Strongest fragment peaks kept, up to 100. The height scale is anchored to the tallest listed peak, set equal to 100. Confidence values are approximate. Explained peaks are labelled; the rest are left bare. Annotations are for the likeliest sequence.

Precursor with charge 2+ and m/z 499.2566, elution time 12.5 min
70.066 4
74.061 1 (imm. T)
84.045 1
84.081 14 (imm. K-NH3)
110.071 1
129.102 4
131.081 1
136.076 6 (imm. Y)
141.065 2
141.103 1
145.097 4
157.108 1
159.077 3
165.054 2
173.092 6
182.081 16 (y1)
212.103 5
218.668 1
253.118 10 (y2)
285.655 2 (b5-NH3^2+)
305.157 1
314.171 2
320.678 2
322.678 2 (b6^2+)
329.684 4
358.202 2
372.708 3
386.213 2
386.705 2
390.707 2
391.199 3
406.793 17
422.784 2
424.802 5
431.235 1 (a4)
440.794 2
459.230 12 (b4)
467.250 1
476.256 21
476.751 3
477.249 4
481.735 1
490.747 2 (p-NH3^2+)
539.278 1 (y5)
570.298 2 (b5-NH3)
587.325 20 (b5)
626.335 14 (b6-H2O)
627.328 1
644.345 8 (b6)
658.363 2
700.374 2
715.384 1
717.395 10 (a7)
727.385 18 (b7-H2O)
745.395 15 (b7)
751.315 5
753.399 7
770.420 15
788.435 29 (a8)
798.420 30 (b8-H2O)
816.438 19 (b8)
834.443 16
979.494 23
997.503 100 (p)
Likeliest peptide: RSTNKGTAY - near certain
PTMs: none | Mass error: -0.2 ppm | Cleavages seen: 5 of 8 | Source protein: Probable ATP-dependent RNA helicase DDX17 (DDX17, Q92841) | Residues: 511-519 | Organism: Homo sapiens | Order taken from the database: R1-N4

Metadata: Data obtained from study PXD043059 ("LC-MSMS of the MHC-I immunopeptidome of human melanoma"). The sample derives from Homo sapiens. Experimental condition: extract: MHC class I immunoprecipitated peptides. No protease was used to prepare these peptides. The experiment used orbitrap as its mass spectrometer.